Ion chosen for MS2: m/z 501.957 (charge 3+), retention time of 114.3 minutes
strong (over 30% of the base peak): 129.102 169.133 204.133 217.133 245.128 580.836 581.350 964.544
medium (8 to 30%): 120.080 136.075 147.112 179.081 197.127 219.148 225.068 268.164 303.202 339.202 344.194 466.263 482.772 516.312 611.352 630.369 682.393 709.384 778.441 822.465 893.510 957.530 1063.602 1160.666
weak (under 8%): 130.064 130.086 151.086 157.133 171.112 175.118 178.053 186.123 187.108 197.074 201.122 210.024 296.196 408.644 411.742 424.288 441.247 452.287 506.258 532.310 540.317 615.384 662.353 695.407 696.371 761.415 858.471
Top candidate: PFVPVAALKDYVGK 99%
Modified residues: none; Elemental formula: C73H114N16O18; Matched intensity: 82%; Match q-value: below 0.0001; Source protein: MaoC-like domain-containing protein (PA4015, Q9HX12); Organism: Pseudomonas aeruginosa; Precursor neutral mass: 1502.849 Da; Residues the ladder does not order: P1-F2, K9-D10
Ion assignments: {"147.112": "y1", "204.133": "y2", "303.202": "y3", "466.263": "y4", "709.384": "y6", "822.465": "y7", "411.742": "y7^2+", "893.510": "y8", "964.544": "y9", "482.772": "y9^2+", "1063.602": "y10", "532.310": "y10^2+", "1160.666": "y11", "580.836": "y11^2+", "630.369": "y12^2+", "245.128": "b2", "344.194": "b3", "441.247": "b4", "540.317": "b5", "611.352": "b6", "682.393": "b7", "129.102": "y1-H2O", "130.086": "y1-NH3", "186.123": "y2-H2O", "187.108": "y2-NH3", "217.133": "a2", "169.133": "int VP-CO", "171.112": "int VA", "197.127": "int VP", "268.164": "int PVA", "296.196": "int VPV", "339.202": "int PVAA", "452.287": "int PVAAL", "506.258": "int KDYV", "120.080": "imm. F", "136.075": "imm. Y"}

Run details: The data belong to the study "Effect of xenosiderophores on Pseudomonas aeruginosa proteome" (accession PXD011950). The sample is from Pseudomonas aeruginosa PAO1. Cells lysed by sonication; protein precipitated with ammonium acetate in methanol, reduced, alkylated and digested with trypsin; nanoLC-MS/MS on an EASY-nLC 1000 with a Q Exactive Plus, label-free shotgun proteomics. Recorded for this sample: strain: PAO1; material: cell lysate; medium: iron-starvation medium. The sample was digested using trypsin.